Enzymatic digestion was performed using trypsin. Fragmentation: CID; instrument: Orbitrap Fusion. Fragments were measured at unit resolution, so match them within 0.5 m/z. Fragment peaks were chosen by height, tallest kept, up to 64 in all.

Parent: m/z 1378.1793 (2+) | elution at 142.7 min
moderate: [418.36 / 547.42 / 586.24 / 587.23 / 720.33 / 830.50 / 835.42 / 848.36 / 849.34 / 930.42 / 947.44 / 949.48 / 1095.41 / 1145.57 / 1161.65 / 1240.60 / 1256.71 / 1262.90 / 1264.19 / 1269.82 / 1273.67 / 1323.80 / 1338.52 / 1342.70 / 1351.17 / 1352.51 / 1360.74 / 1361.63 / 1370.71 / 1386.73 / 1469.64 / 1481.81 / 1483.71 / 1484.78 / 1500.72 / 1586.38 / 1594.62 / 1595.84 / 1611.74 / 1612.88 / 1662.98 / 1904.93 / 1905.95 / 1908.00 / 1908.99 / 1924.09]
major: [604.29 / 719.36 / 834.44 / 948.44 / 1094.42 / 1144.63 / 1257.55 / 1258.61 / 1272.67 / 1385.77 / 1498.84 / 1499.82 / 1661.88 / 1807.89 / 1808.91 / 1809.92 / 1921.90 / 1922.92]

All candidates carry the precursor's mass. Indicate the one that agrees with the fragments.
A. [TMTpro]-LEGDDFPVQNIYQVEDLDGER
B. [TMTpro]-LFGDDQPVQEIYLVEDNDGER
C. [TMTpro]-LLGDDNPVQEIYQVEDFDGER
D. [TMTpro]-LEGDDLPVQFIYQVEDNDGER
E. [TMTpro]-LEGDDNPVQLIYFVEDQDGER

E = [TMTpro]-LEGDDNPVQLIYFVEDQDGER. How many b and y ions match? 7 for A, 3 for B, 9 for C, 10 for D and 22 for E.

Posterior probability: 0.99
Annotation: 418.36 -> b1, 547.42 -> b2, 587.23 -> y5-NH3, 604.29 -> y5, 719.36 -> b4 or y6, 834.44 -> b5, 835.42 -> b5 M+1, 848.36 -> y7, 849.34 -> y7 M+1, 947.44 -> y8, 948.44 -> b6, 949.48 -> b6 M+1, 1094.42 -> y9, 1095.41 -> y9 M+1, 1144.63 -> b8, 1145.57 -> b8 M+1, 1240.60 -> y10-NH3, 1257.55 -> y10, 1258.61 -> y10 M+1, 1272.67 -> b9, 1273.67 -> b9 M+1, 1370.71 -> y11, 1385.77 -> b10, 1386.73 -> b10 M+1, 1481.81 -> b11-NH3, 1483.71 -> y12, 1484.78 -> y12 M+1, 1498.84 -> b11, 1499.82 -> b11 M+1, 1611.74 -> y13, 1612.88 -> y13 M+1, 1661.88 -> b12, 1662.98 -> b12 M+1, 1807.89 -> y15, 1808.91 -> b13, 1809.92 -> b13 M+1, 1904.93 -> y16-NH3, 1905.95 -> y16-NH3 M+1, 1908.00 -> b14, 1921.90 -> y16, 1922.92 -> y16 M+1